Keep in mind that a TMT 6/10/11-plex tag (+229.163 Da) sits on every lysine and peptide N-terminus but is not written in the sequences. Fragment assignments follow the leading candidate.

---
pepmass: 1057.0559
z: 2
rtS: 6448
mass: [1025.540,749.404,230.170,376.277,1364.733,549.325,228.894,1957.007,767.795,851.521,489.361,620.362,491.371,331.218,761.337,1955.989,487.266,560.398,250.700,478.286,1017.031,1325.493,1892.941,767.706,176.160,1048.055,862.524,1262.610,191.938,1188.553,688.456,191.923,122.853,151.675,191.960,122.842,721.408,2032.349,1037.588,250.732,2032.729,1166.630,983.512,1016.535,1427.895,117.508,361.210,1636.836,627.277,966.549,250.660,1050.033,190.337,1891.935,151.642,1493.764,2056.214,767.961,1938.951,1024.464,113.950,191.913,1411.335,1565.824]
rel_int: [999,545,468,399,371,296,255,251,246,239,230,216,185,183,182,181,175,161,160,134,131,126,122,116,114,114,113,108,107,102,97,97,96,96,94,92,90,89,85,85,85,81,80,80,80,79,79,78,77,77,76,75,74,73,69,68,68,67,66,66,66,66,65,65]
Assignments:
  230.170 cleaved tag
  331.218 b1
  376.277 y1
  478.286 b2
  489.361 y2
  549.325 b3
  560.398 y3
  620.362 b4
  688.456 y4
  721.408 a5
  749.404 b5
  851.521 y5
  966.549 y6
  1037.588 y7
  1048.055 precursor-H2O^2
  1166.630 y8
  1262.610 b10
  1364.733 y10
  1493.764 y11
Assignment: TFAAEPTEADYQALK
Certainty: very likely, 90%
Other contenders: none close
Chemical formula: C90[13C]8H151N19[15N]2O30 | Monoisotopic mass: 2112.1145 Da | Bonds covered: 13 of 14 | Protein's organism: Lacticaseibacillus rhamnosus | Measured neutral mass: 2112.097 Da | Residues the ladder does not order: P6-T7

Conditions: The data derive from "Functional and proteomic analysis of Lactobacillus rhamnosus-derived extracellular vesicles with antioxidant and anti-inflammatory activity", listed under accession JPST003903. Source organism: Lacticaseibacillus rhamnosus. Proteins were proteolysed with trypsin. The data were collected using HCD fragmentation.